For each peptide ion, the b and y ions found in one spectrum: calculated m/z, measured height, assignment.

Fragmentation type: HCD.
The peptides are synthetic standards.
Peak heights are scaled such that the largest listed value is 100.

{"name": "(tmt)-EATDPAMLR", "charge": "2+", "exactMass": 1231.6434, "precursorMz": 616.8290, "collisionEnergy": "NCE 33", "mz_array": [175.119, 288.203, 359.213, 430.250, 531.298, 587.333, 646.325, 803.408, 814.414, 874.445, 945.455, 1058.539], "intensity_array": [10, 1, 6, 3, 3, 100, 81, 1, 8, 4, 6, 3], "label": ["y1", "y2", "b1", "b2", "b3", "y5", "b4", "y7", "b6", "y8", "b7", "b8"]}

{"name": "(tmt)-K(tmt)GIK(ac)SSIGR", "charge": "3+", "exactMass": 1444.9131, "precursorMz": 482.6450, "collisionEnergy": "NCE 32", "mz_array": [175.119, 232.140, 294.218, 322.728, 379.270, 464.323, 507.839, 519.289, 551.355, 607.897, 636.408, 689.394, 859.500], "intensity_array": [93, 8, 22, 16, 34, 63, 31, 31, 100, 50, 70, 32, 21], "label": ["y1", "y2", "b1++", "b2++", "b3++", "b4++", "b5++", "y5", "b6++", "b7++", "b8++", "y6", "y8"]}

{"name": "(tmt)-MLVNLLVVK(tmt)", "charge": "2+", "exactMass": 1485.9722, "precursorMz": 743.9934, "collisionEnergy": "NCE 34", "mz_array": [361.211, 376.276, 474.295, 475.344, 573.363, 574.413, 687.497, 913.574, 914.624, 1012.643, 1013.692, 1111.711, 1126.776], "intensity_array": [73, 92, 81, 79, 74, 100, 46, 82, 67, 47, 39, 23, 27], "label": ["b1", "y1", "b2", "y2", "b3", "y3", "y4", "b6", "y6", "b7", "y7", "b8", "y8"]}